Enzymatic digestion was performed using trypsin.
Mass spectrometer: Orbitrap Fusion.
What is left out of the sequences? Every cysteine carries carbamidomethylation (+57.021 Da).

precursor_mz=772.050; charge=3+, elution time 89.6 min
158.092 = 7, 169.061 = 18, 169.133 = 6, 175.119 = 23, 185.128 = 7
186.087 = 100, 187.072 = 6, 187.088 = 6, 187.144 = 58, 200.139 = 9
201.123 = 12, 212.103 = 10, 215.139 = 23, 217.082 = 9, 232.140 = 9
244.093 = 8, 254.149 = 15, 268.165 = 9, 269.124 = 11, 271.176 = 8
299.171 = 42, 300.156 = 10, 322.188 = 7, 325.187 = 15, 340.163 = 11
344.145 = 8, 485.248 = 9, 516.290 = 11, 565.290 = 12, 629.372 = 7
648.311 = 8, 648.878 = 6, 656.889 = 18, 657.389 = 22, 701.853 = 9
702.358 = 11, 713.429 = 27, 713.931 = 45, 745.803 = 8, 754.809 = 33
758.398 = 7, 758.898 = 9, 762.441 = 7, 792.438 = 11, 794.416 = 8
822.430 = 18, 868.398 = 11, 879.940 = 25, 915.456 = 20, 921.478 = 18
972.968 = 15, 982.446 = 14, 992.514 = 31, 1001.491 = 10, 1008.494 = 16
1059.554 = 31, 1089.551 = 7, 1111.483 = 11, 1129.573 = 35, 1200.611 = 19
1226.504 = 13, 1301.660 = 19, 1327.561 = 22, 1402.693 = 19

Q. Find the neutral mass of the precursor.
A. The neutral mass is 2313.128 Da, from (m/z − 1.00728) × 3.

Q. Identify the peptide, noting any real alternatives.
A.
* ANLADAN(+0.98)GALTTAHAEYINAVGR (confident)

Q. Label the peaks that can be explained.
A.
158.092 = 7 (a2), 169.061 = 18 (b2-NH3), 169.133 = 6 (?), 175.119 = 23 (y1), 185.128 = 7 (int LA)
186.087 = 100 (b2), 187.072 = 6 (int AD), 187.088 = 6 (b2 M+1), 187.144 = 58 (int LT-CO), 200.139 = 9 (?)
201.123 = 12 (?), 212.103 = 10 (?), 215.139 = 23 (int LT), 217.082 = 9 (?), 232.140 = 9 (y2)
244.093 = 8 (int AN(+0.98)G), 254.149 = 15 (?), 268.165 = 9 (?), 269.124 = 11 (?), 271.176 = 8 (a3)
299.171 = 42 (b3), 300.156 = 10 (int LAD), 322.188 = 7 (?), 325.187 = 15 (?), 340.163 = 11 (?)
344.145 = 8 (?), 485.248 = 9 (?), 516.290 = 11 (y5), 565.290 = 12 (y10^2), 629.372 = 7 (y6)
648.311 = 8 (?), 648.878 = 6 (?), 656.889 = 18 (?), 657.389 = 22 (?), 701.853 = 9 (y13^2)
702.358 = 11 (y13^2 M+1), 713.429 = 27 (?), 713.931 = 45 (?), 745.803 = 8 (?), 754.809 = 33 (?)
758.398 = 7 (y14^2), 758.898 = 9 (y14^2 M+1), 762.441 = 7 (?), 792.438 = 11 (y7), 794.416 = 8 (?)
822.430 = 18 (y16^2), 868.398 = 11 (?), 879.940 = 25 (y17^2), 915.456 = 20 (y18^2), 921.478 = 18 (y8)
972.968 = 15 (y19^2), 982.446 = 14 (?), 992.514 = 31 (y9), 1001.491 = 10 (?), 1008.494 = 16 (y20^2)
1059.554 = 31 (?), 1089.551 = 7 (?), 1111.483 = 11 (?), 1129.573 = 35 (y10), 1200.611 = 19 (y11)
1226.504 = 13 (?), 1301.660 = 19 (y12), 1327.561 = 22 (?), 1402.693 = 19 (?)

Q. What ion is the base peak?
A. Ion b2 is the peak at m/z 186.087: the first 2 residues (AN), charge 1+.

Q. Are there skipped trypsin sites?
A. Count: 0.